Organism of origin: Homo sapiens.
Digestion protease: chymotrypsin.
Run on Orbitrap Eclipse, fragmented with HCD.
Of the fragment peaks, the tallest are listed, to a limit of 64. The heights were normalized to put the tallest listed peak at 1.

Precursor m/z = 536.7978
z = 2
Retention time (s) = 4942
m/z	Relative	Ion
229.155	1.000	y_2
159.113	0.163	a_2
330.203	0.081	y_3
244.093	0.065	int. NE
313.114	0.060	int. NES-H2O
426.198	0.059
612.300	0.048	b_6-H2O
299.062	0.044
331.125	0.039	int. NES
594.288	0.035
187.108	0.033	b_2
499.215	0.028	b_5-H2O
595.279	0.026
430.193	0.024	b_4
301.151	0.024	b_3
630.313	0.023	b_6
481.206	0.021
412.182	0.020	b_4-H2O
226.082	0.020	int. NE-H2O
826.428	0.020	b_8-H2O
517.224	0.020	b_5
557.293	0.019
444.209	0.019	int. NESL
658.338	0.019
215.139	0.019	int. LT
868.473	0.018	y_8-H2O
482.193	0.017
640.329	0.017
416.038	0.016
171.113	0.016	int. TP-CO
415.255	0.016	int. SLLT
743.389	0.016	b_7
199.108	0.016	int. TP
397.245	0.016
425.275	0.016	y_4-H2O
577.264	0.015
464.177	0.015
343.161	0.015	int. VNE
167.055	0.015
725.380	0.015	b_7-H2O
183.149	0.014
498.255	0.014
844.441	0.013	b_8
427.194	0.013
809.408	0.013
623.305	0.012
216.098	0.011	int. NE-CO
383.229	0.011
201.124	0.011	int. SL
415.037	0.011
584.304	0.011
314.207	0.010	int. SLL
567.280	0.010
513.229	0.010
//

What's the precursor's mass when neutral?
1071.581 Da, where the mass equals 2 times (m/z − 1.00728).

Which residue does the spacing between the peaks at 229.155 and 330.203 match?
A residue mass of 101.048, that of threonine (T), matches the observed gap of 101.048.

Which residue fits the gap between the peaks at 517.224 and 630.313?
It works out to 113.089, which fits leucine or isoleucine (L/I) (residue mass 113.084).

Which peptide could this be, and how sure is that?
SVNESLLTPL
Reliability: 99%

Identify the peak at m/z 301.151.
Peak at m/z 301.151, assigned b_3: the first 3 residues (SVN), charge 1+.

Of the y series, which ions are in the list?
y2 and y3.

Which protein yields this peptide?
Keratin, type II cuticular Hb3 (KRT83, P78385), residues 87 to 96; the same sequence is also encoded elsewhere (other genes: 3).